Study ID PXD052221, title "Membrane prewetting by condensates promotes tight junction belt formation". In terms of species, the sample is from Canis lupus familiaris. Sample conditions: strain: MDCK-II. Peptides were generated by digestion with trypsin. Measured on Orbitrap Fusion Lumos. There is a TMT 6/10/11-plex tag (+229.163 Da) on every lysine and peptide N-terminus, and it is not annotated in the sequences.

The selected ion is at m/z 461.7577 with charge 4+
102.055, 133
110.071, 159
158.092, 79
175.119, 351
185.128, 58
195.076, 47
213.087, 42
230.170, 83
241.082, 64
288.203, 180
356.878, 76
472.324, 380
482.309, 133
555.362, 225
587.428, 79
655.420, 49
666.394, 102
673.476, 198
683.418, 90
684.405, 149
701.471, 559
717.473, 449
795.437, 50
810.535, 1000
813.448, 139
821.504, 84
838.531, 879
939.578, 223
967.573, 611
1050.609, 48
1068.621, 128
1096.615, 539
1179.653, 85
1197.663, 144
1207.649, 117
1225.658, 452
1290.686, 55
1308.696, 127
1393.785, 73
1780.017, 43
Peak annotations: y1 +R at 175.119 | y2 +L at 288.203 | y4 +LA at 472.324 | b1 +K at 587.428 | b2 +N at 701.471 | b3 +H at 838.531 | b4 +E at 967.573 | b5 +E at 1096.615 | b6 +E at 1225.658 | y1-NH3 at 158.092 | y5-CH4SO at 555.362 | y6-CH4SO at 684.405 | y7-CH4SO at 813.448 | b3-NH3 at 821.504 | b6-H2O at 1207.649 | b7-CH4SO at 1308.696 | a2 at 673.476 | a3 at 810.535 | a4 at 939.578 | a5 at 1068.621 | a6 at 1197.663 | int(LA) at 185.128 | immonium E at 102.055 | immonium H at 110.071 | cleaved tag at 230.170
Rank 1: KNHEEEM[Oxidation]LALR 99%
Modified residues: oxidation on M7
Theoretical neutral mass: 1843.0028 Da
Error: -0.6 ppm
Matched intensity: 83%
Cleavages seen: 9 of 10
Neutral mass: 1843.002 Da